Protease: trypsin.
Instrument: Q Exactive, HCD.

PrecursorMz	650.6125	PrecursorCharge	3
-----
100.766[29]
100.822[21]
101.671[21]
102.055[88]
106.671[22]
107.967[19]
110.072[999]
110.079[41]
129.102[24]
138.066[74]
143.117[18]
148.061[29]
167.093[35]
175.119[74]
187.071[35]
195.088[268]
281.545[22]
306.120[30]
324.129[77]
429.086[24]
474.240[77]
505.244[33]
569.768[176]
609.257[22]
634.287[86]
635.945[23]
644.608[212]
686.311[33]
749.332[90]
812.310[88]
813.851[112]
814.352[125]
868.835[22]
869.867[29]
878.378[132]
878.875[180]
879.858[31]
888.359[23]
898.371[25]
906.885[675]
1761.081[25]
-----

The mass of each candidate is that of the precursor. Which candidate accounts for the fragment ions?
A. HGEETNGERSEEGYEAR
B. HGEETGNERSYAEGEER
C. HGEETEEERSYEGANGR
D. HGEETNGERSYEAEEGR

C
Number of matched b and y ions: 8 for A, 9 for B, 13 for C and 8 for D.

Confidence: firm, 99%
Marked peaks:
mz,ion
102.055,E immonium
110.072,H immonium
167.093,a2
175.119,y1
187.071,int(GE)
195.088,b2
306.120,b3-H2O
324.129,b3
474.240,y5
505.244,y9++
569.768,y10++
634.287,y11++
644.608,precursor-H2O+++
749.332,y13++
812.310,b7
813.851,y14++
814.352,y14++ isotope
869.867,y15-NH3++
878.378,y15++
878.875,y15++ isotope
879.858,b16-NH3++
888.359,b16++
898.371,y16-NH3++
906.885,y16++